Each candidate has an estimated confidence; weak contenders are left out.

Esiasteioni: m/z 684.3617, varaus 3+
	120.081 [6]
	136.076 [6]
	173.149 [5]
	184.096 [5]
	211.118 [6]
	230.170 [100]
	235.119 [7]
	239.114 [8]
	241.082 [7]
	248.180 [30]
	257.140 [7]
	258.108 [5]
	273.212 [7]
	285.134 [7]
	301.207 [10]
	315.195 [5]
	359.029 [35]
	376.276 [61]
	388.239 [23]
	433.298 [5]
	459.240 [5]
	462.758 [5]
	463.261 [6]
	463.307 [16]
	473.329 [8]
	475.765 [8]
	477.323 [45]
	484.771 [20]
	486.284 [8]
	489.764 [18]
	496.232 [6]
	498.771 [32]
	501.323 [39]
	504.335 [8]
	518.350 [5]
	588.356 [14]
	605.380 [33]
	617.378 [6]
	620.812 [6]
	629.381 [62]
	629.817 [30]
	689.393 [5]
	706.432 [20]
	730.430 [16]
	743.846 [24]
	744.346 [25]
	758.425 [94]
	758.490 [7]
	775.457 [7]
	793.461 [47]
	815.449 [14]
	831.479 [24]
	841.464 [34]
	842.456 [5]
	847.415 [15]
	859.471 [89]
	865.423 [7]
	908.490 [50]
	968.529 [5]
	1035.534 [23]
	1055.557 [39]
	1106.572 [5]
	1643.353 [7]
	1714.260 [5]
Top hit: [TMT6plex]-ASLQETHFDSTQTK[TMT6plex], 99%
Molecular formula: C83[13C]8H145N21[15N]2O30
Intensity explained: 73%
Bond coverage: 13 of 13
Protein match: UBX domain-containing protein 7 (UBXN7, O94888)
Organism: Homo sapiens
Measured neutral mass: 2050.063 Da
Order not shown by the fragments: none
Assigned peaks: 376.276 is y1 | 477.323 is y2 | 605.380 is y3 | 706.432 is y4 | 793.461 is y5 | 908.490 is y6 | 1055.557 is y7 | 301.207 is b1 | 388.239 is b2 | 501.323 is b3 | 629.381 is b4 | 758.425 is b5 | 859.471 is b6 | 498.771 is b7++ | 629.817 is b9++ | 588.356 is y3-NH3 | 775.457 is y5-H2O | 841.464 is b6-H2O | 489.764 is b7-H2O++ | 620.812 is b9-H2O++ | 273.212 is a1 | 473.329 is a3 | 730.430 is a5 | 831.479 is a6 | 211.118 is int(TH-CO) | 239.114 is int(TH) | 257.140 is int(HF-CO) | 258.108 is int(QE) | 285.134 is int(HF) | 120.081 is imm(F) | 230.170 is tag ion

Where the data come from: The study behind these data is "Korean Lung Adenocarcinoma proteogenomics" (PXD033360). The sample material stems from Homo sapiens. The sample: material: lung tissue; clinical group: never-smoker lung adenocarcinoma without EGFR or ALK alteration; extract: tryptic peptides, high-pH reversed-phase fraction, global proteome; fraction: 10. The digesting enzyme was trypsin. The peptide ions were fragmented by HCD; the mass spectrometer was Q Exactive.